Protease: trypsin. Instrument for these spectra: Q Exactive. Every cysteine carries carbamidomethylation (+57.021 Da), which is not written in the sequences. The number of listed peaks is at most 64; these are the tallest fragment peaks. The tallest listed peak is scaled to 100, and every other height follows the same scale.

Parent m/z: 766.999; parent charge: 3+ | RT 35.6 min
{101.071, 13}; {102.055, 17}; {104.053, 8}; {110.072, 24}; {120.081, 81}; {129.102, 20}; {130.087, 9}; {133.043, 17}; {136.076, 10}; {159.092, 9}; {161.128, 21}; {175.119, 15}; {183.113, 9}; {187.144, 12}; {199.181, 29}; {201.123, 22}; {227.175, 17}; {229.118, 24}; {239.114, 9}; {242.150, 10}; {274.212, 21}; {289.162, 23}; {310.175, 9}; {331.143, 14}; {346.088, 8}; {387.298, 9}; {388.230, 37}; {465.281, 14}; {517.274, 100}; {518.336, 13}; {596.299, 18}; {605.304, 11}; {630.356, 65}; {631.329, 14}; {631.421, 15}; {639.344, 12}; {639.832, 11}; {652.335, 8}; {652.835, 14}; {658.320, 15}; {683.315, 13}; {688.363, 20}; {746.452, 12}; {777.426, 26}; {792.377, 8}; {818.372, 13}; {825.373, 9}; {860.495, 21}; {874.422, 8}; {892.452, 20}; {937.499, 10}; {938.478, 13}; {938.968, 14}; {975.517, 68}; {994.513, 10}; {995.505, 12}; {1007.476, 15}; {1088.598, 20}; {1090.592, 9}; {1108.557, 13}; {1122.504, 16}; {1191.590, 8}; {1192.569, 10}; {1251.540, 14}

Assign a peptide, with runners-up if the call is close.
1. EVVCGICTEEDDDFIEVNR (99%)

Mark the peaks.
175.119 y1, 289.162 y2, 388.230 y3, 517.274 y4, 630.356 y5, 777.426 y6, 892.452 y7, 1007.476 y8, 1122.504 y9, 1251.540 y10, 229.118 b2, 658.320 b6, 310.175 b3-H2O, 102.055 a1, 201.123 a2, 331.143 int CGI, 346.088 int DDD, 120.081 Imm-F, 133.043 Imm-C(cam)

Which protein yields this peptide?
fructose-bisphosphatase (BN1205_004290, A0A0F7VES8), residues 121 to 139.

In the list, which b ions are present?
b2 and b6.